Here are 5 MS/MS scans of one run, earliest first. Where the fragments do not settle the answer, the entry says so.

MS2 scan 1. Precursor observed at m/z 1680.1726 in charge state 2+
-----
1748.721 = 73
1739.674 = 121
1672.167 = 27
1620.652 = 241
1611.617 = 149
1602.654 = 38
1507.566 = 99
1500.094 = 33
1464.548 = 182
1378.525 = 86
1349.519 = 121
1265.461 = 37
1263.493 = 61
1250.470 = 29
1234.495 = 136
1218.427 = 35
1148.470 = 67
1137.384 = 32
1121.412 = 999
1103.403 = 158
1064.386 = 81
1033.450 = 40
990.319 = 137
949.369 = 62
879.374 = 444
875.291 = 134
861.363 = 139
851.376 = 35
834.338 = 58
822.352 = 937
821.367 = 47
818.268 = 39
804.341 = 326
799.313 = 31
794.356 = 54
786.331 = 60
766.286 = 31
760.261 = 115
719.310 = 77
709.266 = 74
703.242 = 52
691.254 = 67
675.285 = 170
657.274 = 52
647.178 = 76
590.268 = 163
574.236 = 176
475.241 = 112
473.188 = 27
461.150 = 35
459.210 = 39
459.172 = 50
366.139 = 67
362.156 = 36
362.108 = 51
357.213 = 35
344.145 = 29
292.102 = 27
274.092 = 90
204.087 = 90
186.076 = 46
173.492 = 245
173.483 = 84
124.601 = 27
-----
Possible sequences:
1) IN(deam)ETDTFGPGDDDEIQFDDIGDDDEDIDDI (prob. 95%)
Calculated mass: 3358.3168 Da; Explained intensity: 76%; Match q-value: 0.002
Peak labels:
-----
1748.721 = 73 = b16
1739.674 = 121 = y15
1672.167 = 27 = n/a
1620.652 = 241 = b15
1611.617 = 149 = y14
1602.654 = 38 = b15-H2O
1507.566 = 99 = b14
1500.094 = 33 = n/a
1464.548 = 182 = y13
1378.525 = 86 = b13
1349.519 = 121 = y12
1265.461 = 37 = n/a
1263.493 = 61 = b12
1250.470 = 29 = n/a
1234.495 = 136 = y11
1218.427 = 35 = n/a
1148.470 = 67 = b11
1137.384 = 32 = n/a
1121.412 = 999 = y10
1103.403 = 158 = y10-H2O
1064.386 = 81 = y9
1033.450 = 40 = b10
990.319 = 137 = n/a
949.369 = 62 = y8
879.374 = 444 = b8
875.291 = 134 = n/a
861.363 = 139 = b8-H2O
851.376 = 35 = a8
834.338 = 58 = y7
822.352 = 937 = b7
821.367 = 47 = n/a
818.268 = 39 = n/a
804.341 = 326 = b7-H2O
799.313 = 31 = n/a
794.356 = 54 = a7
786.331 = 60 = n/a
766.286 = 31 = n/a
760.261 = 115 = n/a
719.310 = 77 = y6
709.266 = 74 = n/a
703.242 = 52 = n/a
691.254 = 67 = n/a
675.285 = 170 = b6
657.274 = 52 = b6-H2O
647.178 = 76 = n/a
590.268 = 163 = y5
574.236 = 176 = b5
475.241 = 112 = y4
473.188 = 27 = int DDEI
461.150 = 35 = int N(deam)ETD
459.210 = 39 = b4
459.172 = 50 = int DIDD
366.139 = 67 = n/a
362.156 = 36 = y3
362.108 = 51 = n/a
357.213 = 35 = n/a
344.145 = 29 = y3-H2O
292.102 = 27 = n/a
274.092 = 90 = n/a
204.087 = 90 = n/a
186.076 = 46 = n/a
173.492 = 245 = n/a
173.483 = 84 = n/a
124.601 = 27 = n/a
-----

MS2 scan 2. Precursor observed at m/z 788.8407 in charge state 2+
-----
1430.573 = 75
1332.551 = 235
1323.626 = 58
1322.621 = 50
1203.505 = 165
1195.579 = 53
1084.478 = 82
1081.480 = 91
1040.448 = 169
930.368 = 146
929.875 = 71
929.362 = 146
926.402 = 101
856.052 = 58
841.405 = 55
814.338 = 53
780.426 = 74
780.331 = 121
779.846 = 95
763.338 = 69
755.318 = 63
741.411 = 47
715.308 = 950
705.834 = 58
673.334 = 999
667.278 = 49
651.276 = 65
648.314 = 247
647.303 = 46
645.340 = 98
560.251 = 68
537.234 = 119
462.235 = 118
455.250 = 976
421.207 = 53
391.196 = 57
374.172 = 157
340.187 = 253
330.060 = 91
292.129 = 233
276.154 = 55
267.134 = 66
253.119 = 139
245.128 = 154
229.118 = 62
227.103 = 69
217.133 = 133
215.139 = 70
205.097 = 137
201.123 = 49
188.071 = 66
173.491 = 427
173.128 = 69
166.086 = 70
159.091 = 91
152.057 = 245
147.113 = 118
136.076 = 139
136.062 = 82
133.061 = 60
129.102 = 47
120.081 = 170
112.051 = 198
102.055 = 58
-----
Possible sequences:
1) FPEYNYDWWEK (prob. 99%)
Calculated mass: 1575.6670 Da; Explained intensity: 42%; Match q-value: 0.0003; Organism: Homo sapiens; Specificity: one end was not made by the enzyme
Peak labels:
-----
1430.573 = 75 = b10
1332.551 = 235 = y9
1323.626 = 58 = n/a
1322.621 = 50 = n/a
1203.505 = 165 = y8
1195.579 = 53 = n/a
1084.478 = 82 = n/a
1081.480 = 91 = n/a
1040.448 = 169 = y7
930.368 = 146 = b7 iso1
929.875 = 71 = n/a
929.362 = 146 = b7
926.402 = 101 = y6
856.052 = 58 = n/a
841.405 = 55 = n/a
814.338 = 53 = b6
780.426 = 74 = n/a
780.331 = 121 = parent-NH3^2
779.846 = 95 = parent-H2O^2
763.338 = 69 = y5
755.318 = 63 = n/a
741.411 = 47 = n/a
715.308 = 950 = y10^2
705.834 = 58 = n/a
673.334 = 999 = n/a
667.278 = 49 = n/a
651.276 = 65 = b5
648.314 = 247 = y4
647.303 = 46 = n/a
645.340 = 98 = n/a
560.251 = 68 = n/a
537.234 = 119 = b4
462.235 = 118 = y3
455.250 = 976 = n/a
421.207 = 53 = n/a
391.196 = 57 = n/a
374.172 = 157 = b3
340.187 = 253 = n/a
330.060 = 91 = n/a
292.129 = 233 = n/a
276.154 = 55 = y2
267.134 = 66 = n/a
253.119 = 139 = n/a
245.128 = 154 = b2
229.118 = 62 = n/a
227.103 = 69 = n/a
217.133 = 133 = a2
215.139 = 70 = n/a
205.097 = 137 = n/a
201.123 = 49 = n/a
188.071 = 66 = n/a
173.491 = 427 = n/a
173.128 = 69 = n/a
166.086 = 70 = n/a
159.091 = 91 = Imm-W
152.057 = 245 = n/a
147.113 = 118 = y1
136.076 = 139 = Imm-Y
136.062 = 82 = n/a
133.061 = 60 = n/a
129.102 = 47 = y1-H2O
120.081 = 170 = Imm-F
112.051 = 198 = n/a
102.055 = 58 = Imm-E
-----

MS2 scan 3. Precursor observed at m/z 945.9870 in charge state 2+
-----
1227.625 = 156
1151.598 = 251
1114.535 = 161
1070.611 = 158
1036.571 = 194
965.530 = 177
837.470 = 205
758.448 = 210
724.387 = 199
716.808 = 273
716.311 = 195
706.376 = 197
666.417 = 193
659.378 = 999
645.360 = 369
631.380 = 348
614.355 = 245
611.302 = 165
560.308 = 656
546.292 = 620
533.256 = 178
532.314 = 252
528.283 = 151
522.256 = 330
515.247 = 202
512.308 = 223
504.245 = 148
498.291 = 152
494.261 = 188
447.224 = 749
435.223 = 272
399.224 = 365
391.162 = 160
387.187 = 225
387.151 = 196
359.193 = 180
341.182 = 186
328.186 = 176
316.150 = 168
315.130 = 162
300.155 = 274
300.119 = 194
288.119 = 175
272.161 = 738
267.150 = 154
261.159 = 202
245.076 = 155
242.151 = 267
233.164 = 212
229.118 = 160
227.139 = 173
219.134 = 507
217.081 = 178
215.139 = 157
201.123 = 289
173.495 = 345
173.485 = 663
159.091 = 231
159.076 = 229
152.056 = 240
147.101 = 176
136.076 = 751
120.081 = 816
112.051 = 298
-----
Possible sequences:
1) SALYSPSDPLTLLQADTV (prob. 90%)
Calculated mass: 1889.9622 Da; Explained intensity: 32%; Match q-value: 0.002; Organism: Homo sapiens; Specificity: one end was not made by the enzyme
Peak labels:
-----
1227.625 = 156 = b12-H2O
1151.598 = 251 = n/a
1114.535 = 161 = b11-H2O
1070.611 = 158 = y10
1036.571 = 194 = n/a
965.530 = 177 = n/a
837.470 = 205 = n/a
758.448 = 210 = n/a
724.387 = 199 = n/a
716.808 = 273 = n/a
716.311 = 195 = n/a
706.376 = 197 = n/a
666.417 = 193 = int PLTLLQ
659.378 = 999 = n/a
645.360 = 369 = n/a
631.380 = 348 = n/a
614.355 = 245 = n/a
611.302 = 165 = int PSDPLT
560.308 = 656 = n/a
546.292 = 620 = n/a
533.256 = 178 = y5
532.314 = 252 = n/a
528.283 = 151 = n/a
522.256 = 330 = b5
515.247 = 202 = y5-H2O
512.308 = 223 = n/a
504.245 = 148 = b5-H2O
498.291 = 152 = n/a
494.261 = 188 = a5
447.224 = 749 = n/a
435.223 = 272 = b4
399.224 = 365 = n/a
391.162 = 160 = n/a
387.187 = 225 = y4-H2O
387.151 = 196 = int SPSD
359.193 = 180 = n/a
341.182 = 186 = n/a
328.186 = 176 = n/a
316.150 = 168 = y3-H2O
315.130 = 162 = int QAD
300.155 = 274 = n/a
300.119 = 194 = int PSD
288.119 = 175 = int ADT
272.161 = 738 = b3
267.150 = 154 = n/a
261.159 = 202 = n/a
245.076 = 155 = n/a
242.151 = 267 = n/a
233.164 = 212 = n/a
229.118 = 160 = n/a
227.139 = 173 = n/a
219.134 = 507 = y2
217.081 = 178 = n/a
215.139 = 157 = n/a
201.123 = 289 = y2-H2O
173.495 = 345 = n/a
173.485 = 663 = n/a
159.091 = 231 = n/a
159.076 = 229 = b2
152.056 = 240 = n/a
147.101 = 176 = n/a
136.076 = 751 = Imm-Y
120.081 = 816 = n/a
112.051 = 298 = n/a
-----

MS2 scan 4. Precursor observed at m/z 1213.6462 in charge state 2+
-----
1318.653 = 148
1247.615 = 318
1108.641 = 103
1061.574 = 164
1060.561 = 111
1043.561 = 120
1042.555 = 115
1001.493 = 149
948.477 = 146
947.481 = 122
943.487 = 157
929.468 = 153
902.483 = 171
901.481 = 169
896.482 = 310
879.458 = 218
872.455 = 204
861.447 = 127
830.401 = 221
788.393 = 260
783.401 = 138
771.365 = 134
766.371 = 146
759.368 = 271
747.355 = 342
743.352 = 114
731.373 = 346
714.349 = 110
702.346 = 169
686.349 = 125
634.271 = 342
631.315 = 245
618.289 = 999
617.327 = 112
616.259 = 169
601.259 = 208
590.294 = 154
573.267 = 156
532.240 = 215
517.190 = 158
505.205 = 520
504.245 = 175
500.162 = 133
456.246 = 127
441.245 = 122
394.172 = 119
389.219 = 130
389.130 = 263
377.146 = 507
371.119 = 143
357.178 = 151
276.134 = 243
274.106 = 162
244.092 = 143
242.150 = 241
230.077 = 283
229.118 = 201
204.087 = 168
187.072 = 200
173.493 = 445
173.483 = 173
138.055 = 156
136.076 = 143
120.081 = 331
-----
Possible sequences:
1) INNVIDNLIVAPGTFEVQIEEV (prob. 60%)
Peak labels:
-----
1318.653 = 148 = y12
1247.615 = 318 = y11
1108.641 = 103 = b10
1061.574 = 164 = n/a
1060.561 = 111 = n/a
1043.561 = 120 = n/a
1042.555 = 115 = n/a
1001.493 = 149 = n/a
948.477 = 146 = n/a
947.481 = 122 = n/a
943.487 = 157 = n/a
929.468 = 153 = n/a
902.483 = 171 = n/a
901.481 = 169 = n/a
896.482 = 310 = b8
879.458 = 218 = b8-NH3
872.455 = 204 = n/a
861.447 = 127 = n/a
830.401 = 221 = n/a
788.393 = 260 = n/a
783.401 = 138 = b7
771.365 = 134 = n/a
766.371 = 146 = b7-NH3
759.368 = 271 = n/a
747.355 = 342 = n/a
743.352 = 114 = n/a
731.373 = 346 = n/a
714.349 = 110 = n/a
702.346 = 169 = n/a
686.349 = 125 = n/a
634.271 = 342 = n/a
631.315 = 245 = n/a
618.289 = 999 = n/a
617.327 = 112 = n/a
616.259 = 169 = n/a
601.259 = 208 = n/a
590.294 = 154 = n/a
573.267 = 156 = n/a
532.240 = 215 = n/a
517.190 = 158 = n/a
505.205 = 520 = n/a
504.245 = 175 = n/a
500.162 = 133 = n/a
456.246 = 127 = n/a
441.245 = 122 = b4
394.172 = 119 = n/a
389.219 = 130 = n/a
389.130 = 263 = n/a
377.146 = 507 = n/a
371.119 = 143 = n/a
357.178 = 151 = n/a
276.134 = 243 = n/a
274.106 = 162 = n/a
244.092 = 143 = n/a
242.150 = 241 = n/a
230.077 = 283 = n/a
229.118 = 201 = y2-H2O
204.087 = 168 = n/a
187.072 = 200 = n/a
173.493 = 445 = n/a
173.483 = 173 = n/a
138.055 = 156 = n/a
136.076 = 143 = n/a
120.081 = 331 = Imm-F
-----

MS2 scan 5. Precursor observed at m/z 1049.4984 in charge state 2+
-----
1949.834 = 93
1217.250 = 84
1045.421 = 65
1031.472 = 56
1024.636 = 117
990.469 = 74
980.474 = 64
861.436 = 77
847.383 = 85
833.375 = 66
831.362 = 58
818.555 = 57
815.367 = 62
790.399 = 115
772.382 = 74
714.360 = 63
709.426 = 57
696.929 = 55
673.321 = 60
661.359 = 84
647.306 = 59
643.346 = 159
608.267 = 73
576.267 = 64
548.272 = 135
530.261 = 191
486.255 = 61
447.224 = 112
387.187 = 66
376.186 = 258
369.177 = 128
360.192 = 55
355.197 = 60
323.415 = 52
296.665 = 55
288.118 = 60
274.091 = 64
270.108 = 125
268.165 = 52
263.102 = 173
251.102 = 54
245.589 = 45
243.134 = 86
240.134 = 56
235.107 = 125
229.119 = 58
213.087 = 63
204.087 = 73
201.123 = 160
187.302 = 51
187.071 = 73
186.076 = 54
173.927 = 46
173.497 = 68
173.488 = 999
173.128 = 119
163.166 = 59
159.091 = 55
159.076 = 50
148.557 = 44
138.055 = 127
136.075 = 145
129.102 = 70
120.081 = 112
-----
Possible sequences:
1) DFIATLEAEAFDDVVGETVG (prob. 90%)
Calculated mass: 2096.9790 Da; Explained intensity: 30%; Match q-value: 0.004; Organism: Homo sapiens; Specificity: one end was not made by the enzyme
Peak labels:
-----
1949.834 = 93 = n/a
1217.250 = 84 = n/a
1045.421 = 65 = n/a
1031.472 = 56 = n/a
1024.636 = 117 = n/a
990.469 = 74 = n/a
980.474 = 64 = n/a
861.436 = 77 = b8
847.383 = 85 = n/a
833.375 = 66 = n/a
831.362 = 58 = n/a
818.555 = 57 = n/a
815.367 = 62 = n/a
790.399 = 115 = b7
772.382 = 74 = b7-H2O
714.360 = 63 = n/a
709.426 = 57 = n/a
696.929 = 55 = n/a
673.321 = 60 = n/a
661.359 = 84 = b6
647.306 = 59 = n/a
643.346 = 159 = b6-H2O
608.267 = 73 = n/a
576.267 = 64 = n/a
548.272 = 135 = b5
530.261 = 191 = b5-H2O
486.255 = 61 = n/a
447.224 = 112 = b4
387.187 = 66 = y4-H2O
376.186 = 258 = b3
369.177 = 128 = n/a
360.192 = 55 = n/a
355.197 = 60 = n/a
323.415 = 52 = n/a
296.665 = 55 = n/a
288.118 = 60 = int GET
274.091 = 64 = n/a
270.108 = 125 = int GET-H2O
268.165 = 52 = n/a
263.102 = 173 = b2
251.102 = 54 = n/a
245.589 = 45 = n/a
243.134 = 86 = n/a
240.134 = 56 = n/a
235.107 = 125 = a2
229.119 = 58 = n/a
213.087 = 63 = n/a
204.087 = 73 = n/a
201.123 = 160 = n/a
187.302 = 51 = n/a
187.071 = 73 = n/a
186.076 = 54 = n/a
173.927 = 46 = n/a
173.497 = 68 = n/a
173.488 = 999 = n/a
173.128 = 119 = n/a
163.166 = 59 = n/a
159.091 = 55 = n/a
159.076 = 50 = n/a
148.557 = 44 = n/a
138.055 = 127 = n/a
136.075 = 145 = n/a
129.102 = 70 = n/a
120.081 = 112 = Imm-F
-----

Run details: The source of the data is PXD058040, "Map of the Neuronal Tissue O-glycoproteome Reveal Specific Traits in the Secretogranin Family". The sample derives from Homo sapiens. Protein cleavage by trypsin. Instrument used: Orbitrap Fusion. Fragmentation used: HCD.